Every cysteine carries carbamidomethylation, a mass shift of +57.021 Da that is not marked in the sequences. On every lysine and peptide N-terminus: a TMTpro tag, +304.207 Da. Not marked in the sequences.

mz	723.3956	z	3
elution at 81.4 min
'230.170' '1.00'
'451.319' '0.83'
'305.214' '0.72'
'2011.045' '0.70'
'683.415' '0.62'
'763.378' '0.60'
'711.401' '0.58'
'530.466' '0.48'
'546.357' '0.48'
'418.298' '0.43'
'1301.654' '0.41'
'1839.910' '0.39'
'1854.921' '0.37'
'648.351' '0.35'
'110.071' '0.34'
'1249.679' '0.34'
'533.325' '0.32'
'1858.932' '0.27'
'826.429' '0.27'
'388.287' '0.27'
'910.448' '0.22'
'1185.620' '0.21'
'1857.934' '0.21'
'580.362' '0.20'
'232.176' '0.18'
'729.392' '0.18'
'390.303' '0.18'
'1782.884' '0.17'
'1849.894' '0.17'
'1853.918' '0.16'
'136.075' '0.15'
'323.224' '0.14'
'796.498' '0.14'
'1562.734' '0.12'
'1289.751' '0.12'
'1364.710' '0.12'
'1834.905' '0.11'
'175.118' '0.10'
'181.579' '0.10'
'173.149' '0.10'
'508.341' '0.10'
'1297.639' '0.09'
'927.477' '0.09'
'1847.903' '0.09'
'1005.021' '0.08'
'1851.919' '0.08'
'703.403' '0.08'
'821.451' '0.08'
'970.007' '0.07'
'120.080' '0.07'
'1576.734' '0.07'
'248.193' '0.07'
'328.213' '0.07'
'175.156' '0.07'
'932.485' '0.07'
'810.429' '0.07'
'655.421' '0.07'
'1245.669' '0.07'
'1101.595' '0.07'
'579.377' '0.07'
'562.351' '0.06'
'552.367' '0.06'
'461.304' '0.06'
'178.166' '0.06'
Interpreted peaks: y1 (451.32); y2 (580.36); y3 (711.40); y4 (826.43); y6(2+) (703.40); b1 (418.30); b2 (533.33); b3 (648.35); b4 (763.38); b5 (910.45); b7(2+) (729.39); y2-18 (562.35); a1 (390.30); internal-DDFK (810.43); immonium F (120.08); intact tag (305.21)
Plausible peptides: {"LDDDFKDMEK": "confident"}
Modified residues: only the fixed ones
Chemical formula: C77[13C]21H157N15[15N]6O30S
Theoretical neutral mass: 2167.1653 Da
Precursor mass error: -0.1 ppm
Intensity explained: 35%
Bond coverage: 9 of 9
Protein: Endophilin-A2 (Sh3gl1, Q62419)
Location: 29-38
Measured neutral mass: 2167.165 Da

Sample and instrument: The specimen is from Mus musculus. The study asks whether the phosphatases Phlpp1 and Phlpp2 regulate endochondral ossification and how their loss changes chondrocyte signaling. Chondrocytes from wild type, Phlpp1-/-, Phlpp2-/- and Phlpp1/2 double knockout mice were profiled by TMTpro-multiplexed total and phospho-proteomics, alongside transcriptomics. Peptides were produced with trypsin as the protease. The peptides were measured on Orbitrap Fusion Lumos.